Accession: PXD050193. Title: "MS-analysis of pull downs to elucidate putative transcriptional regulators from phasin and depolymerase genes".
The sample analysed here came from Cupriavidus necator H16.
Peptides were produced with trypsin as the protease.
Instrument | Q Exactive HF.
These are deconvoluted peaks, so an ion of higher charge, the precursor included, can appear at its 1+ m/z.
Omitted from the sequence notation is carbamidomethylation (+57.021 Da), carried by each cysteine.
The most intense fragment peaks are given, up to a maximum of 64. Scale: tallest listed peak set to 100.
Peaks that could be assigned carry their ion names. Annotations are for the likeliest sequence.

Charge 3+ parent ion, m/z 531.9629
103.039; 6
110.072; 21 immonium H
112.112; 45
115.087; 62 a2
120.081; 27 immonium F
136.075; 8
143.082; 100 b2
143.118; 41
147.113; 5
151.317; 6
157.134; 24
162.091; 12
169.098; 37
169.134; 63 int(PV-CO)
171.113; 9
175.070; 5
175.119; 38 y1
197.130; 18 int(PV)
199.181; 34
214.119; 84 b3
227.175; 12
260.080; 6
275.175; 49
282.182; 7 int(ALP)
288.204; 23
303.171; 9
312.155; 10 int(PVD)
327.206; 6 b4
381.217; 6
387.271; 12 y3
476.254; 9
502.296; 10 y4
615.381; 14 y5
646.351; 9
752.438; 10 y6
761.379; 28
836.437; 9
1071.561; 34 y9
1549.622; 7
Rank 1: AAALPVDGFHIDLVR
Reliability: high, 99%
Precursor error: -0.4 ppm; Bond coverage: 9 of 14; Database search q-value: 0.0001; From protein: 5-methyltetrahydropteroyltriglutamate--homocysteine methyltransferase (metE, Q0K0V6); Position in protein: 250-264; Taxon: Cupriavidus necator; Measured neutral mass: 1592.867 Da